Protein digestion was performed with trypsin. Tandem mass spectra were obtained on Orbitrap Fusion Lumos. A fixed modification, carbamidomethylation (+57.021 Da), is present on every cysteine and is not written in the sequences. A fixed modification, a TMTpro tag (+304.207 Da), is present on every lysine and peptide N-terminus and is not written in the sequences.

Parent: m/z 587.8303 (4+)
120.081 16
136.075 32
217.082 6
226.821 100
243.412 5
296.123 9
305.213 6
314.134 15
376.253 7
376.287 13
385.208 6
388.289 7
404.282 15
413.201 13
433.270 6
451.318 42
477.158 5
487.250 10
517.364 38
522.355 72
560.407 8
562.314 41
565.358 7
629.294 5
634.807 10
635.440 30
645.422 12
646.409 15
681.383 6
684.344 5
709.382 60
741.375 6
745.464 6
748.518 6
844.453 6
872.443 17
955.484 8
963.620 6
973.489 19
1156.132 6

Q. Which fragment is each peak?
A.
451.318  y1 +K
522.355  y2 +A
635.440  y3 +L
748.518  y4 +L
963.620  y6 +SQ
376.253  b1 +A
433.270  b2 +G
562.314  b3 +E
709.382  b4 +F
872.443  b5 +Y
973.489  b6 +T
955.484  b6-H2O
681.383  a4
844.453  a5
217.082  SE internal
296.123  PSE-H2O internal
314.134  PSE internal
413.201  PSEV internal
120.081  immonium F
136.075  immonium Y
305.213  intact tag

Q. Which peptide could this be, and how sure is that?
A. AGEFYTPSEVSQLLAK
ID confidence: 0.99